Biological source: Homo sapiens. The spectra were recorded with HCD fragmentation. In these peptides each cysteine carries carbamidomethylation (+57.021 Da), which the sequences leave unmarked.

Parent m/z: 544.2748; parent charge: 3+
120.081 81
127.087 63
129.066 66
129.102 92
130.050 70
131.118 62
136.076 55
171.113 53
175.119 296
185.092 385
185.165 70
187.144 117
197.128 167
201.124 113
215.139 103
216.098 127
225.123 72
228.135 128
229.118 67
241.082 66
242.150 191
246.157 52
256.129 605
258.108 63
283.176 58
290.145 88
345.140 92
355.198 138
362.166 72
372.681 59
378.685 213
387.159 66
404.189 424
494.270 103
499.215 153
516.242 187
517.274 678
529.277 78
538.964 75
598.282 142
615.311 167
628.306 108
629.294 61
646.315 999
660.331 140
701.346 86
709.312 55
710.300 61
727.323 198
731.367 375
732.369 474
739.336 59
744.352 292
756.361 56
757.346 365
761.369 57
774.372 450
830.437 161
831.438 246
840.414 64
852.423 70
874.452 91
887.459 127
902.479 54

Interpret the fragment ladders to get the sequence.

Charge 3+ and m/z 544.2748 put the neutral mass of the precursor at 1629.803 Da.

y series, reading in from the C-terminus, initial value water plus a proton (19.018):
y1 175.119: +156.101 = R
y2 290.145: +115.026 = D
y3 404.189: +114.044 = N
y4 517.274: +113.085 = L/I
y5 646.315: +129.041 = E
y6 774.372: +128.057 = Q
y7 887.459: +113.087 = L/I
Subtract the last y ion from the whole peptide (MH+): 743.35 = a gap that this step does not resolve

The b ions, taken from the N-terminus, build up from a proton (1.007):
b 516.242: +515.235 = a gap that this step does not resolve
b 615.311: +99.069 = V
b 744.352: +129.041 = E

These singly charged ions give only part of the sequence: [gap 515.235]VELQELNDR. L stands for leucine or isoleucine, which have the same mass.

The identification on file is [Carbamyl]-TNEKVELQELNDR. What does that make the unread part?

515.235 = [Carbamyl]-TNEK (calculated 515.234)
Its calculated mass is 1629.796 Da, and the precursor gives 1629.803.

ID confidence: 0.85
Competing matches: TNEK[Carbamyl]VELQELNDR, 0.15
Ion assignments, taking the likeliest candidate: 175.119 y1 | 201.124 internal-VE-CO | 228.135 internal-LN | 229.118 internal-VE | 242.150 internal-LQ | 258.108 internal-QE | 290.145 y2 | 372.681 b6++ | 378.685 y6-H2O++ | 387.159 y3-NH3 | 404.189 y3 | 499.215 b4-NH3 | 516.242 b4 | 517.274 y4 | 598.282 b5-NH3 | 615.311 b5 | 628.306 y5-H2O | 629.294 y5-NH3 | 646.315 y5 | 727.323 b6-NH3 | 744.352 b6 | 756.361 y6-H2O | 757.346 y6-NH3 | 774.372 y6 | 840.414 b7-NH3 | 887.459 y7